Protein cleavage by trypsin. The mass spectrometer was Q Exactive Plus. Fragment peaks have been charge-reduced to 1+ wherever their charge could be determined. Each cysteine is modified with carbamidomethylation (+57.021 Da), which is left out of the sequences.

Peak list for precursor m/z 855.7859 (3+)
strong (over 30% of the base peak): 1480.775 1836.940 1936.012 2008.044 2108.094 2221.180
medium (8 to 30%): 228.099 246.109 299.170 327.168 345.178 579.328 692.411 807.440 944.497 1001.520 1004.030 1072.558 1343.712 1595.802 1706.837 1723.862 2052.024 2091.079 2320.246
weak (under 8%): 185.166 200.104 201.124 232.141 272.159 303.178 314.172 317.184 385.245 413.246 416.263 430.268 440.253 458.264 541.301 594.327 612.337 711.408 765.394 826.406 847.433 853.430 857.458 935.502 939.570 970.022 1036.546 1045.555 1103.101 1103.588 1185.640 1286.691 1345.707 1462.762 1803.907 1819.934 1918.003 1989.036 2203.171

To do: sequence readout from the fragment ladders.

The precursor m/z of 855.7859 at charge 3+ translates to a neutral mass of 2564.336 Da.

The y series goes from the C-terminus, and its starting value is water plus a proton (19.018):
y2 232.141: +213.123 = maybe G + R, or N + V; order not shown
y3 303.178: +71.037 = A
y4 416.263: +113.085 = L/I
y5 579.328: +163.065 = Y
y6 692.411: +113.083 = L/I
y7 807.440: +115.029 = D
y8 944.497: +137.057 = H
y9 1001.520: +57.023 = G
y10 1072.558: +71.038 = A
y11 1185.640: +113.082 = L/I
y12 1286.691: +101.051 = T
y13 1343.712: +57.021 = G
y14 1480.775: +137.063 = H
y15 1595.802: +115.027 = D
y16 1723.862: +128.060 = Q
y17 1836.940: +113.078 = L/I
y18 1936.012: +99.072 = V
y20 2108.094: +172.082 = maybe A + T; order not shown
y21 2221.180: +113.086 = L/I
y22 2320.246: +99.066 = V
Delta mass, final y ion to intact peptide (MH+): 245.10 = maybe M + N; order not shown

Series: b; read from: N-terminus; start: a proton (1.007):
b(n) 246.109: +245.102 = maybe M + N; order not shown
b(n) 345.178: +99.069 = V
b(n) 458.264: +113.086 = L/I

Putting the steps together: [gap 245.102]VL[gap 172.082]VLQDHGTLAGHDLYLA[gap 213.123]. This is not a full sequence. Mass does not tell L from I, so L stands for either.

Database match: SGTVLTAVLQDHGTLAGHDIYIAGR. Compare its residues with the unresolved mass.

SGT accounts for the 245.102 gap (calc. 245.101).
TA accounts for the 172.082 gap (calc. 172.085).
GR accounts for the 213.123 gap (calc. 213.123).
Its calculated mass is 2564.335 Da, and the precursor gives 2564.336.

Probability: 0.99
Matched peaks: 232.14 [y2], 303.18 [y3], 416.26 [y4], 579.33 [y5], 692.41 [y6], 807.44 [y7], 944.50 [y8], 1001.52 [y9], 1072.56 [y10], 1185.64 [y11], 1286.69 [y12], 1343.71 [y13], 1480.78 [y14], 1595.80 [y15], 1723.86 [y16], 1836.94 [y17], 1936.01 [y18], 1004.03 [y19^2], 2108.09 [y20], 2221.18 [y21], 2320.25 [y22], 246.11 [b3], 345.18 [b4], 458.26 [b5], 1462.76 [y14-H2O], 1706.84 [y16-NH3], 853.43 [y16-H2O^2], 1918.00 [y18-H2O], 1989.04 [y19-H2O], 2091.08 [y20-NH3], 1045.56 [y20-H2O^2], 2203.17 [y21-H2O], 228.10 [b3-H2O], 327.17 [b4-H2O], 440.25 [b5-H2O], 541.30 [b6-H2O], 612.34 [b7-H2O], 711.41 [b8-H2O], 317.18 [a4], 430.27 [a5], 201.12 [internal TV], 385.25 [internal VLTA]